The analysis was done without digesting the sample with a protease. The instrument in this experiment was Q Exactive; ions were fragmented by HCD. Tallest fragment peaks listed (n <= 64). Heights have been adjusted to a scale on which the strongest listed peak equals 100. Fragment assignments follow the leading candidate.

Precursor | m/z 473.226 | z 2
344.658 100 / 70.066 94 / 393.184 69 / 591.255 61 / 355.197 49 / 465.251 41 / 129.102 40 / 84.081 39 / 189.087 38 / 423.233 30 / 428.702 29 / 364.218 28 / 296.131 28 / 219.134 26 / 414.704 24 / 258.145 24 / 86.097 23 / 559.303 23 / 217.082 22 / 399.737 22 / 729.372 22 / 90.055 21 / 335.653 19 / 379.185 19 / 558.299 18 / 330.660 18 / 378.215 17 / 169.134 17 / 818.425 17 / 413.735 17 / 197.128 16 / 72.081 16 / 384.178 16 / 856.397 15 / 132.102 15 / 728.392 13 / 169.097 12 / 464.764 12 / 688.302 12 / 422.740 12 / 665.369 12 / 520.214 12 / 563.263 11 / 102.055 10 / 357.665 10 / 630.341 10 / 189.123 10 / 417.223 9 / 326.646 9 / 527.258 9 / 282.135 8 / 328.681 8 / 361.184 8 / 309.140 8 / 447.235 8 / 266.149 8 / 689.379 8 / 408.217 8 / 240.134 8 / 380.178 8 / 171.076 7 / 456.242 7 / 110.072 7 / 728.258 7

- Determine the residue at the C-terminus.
  A = alanine.

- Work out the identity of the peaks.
  90.06,y1 +A
258.15,y3 +PA
355.20,y4 +P
729.37,y7 +M(+15.99)RA
217.08,b2 +SE
520.21,b4 +M(+15.99)R
591.26,b5 +A
296.13,b5²⁺
688.30,b6 +P
344.66,b6²⁺
393.18,b7²⁺ +P
856.40,b8 +A
428.70,b8²⁺
240.13,y3-H2O
665.37,y7-CH4SO
527.26,b5-CH4SO
335.65,b6-H2O²⁺
384.18,b7-H2O²⁺
189.09,a2
563.26,a5
169.10,internal AP
266.15,internal APP
70.07,imm P
102.06,imm E

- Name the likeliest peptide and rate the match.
  SEM(+15.99)RAPPAA, 99%

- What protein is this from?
  Nucleolar transcription factor 1 (UBTF, P17480), residues 546 to 554.

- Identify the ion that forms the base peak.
  mz=344.658; ion=b6²⁺; description=the first 6 residues (SEMRAP), charge 2+

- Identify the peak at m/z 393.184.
  The signal at m/z 393.184 corresponds to b7²⁺, namely the first 7 residues (SEMRAPP), charge 2+.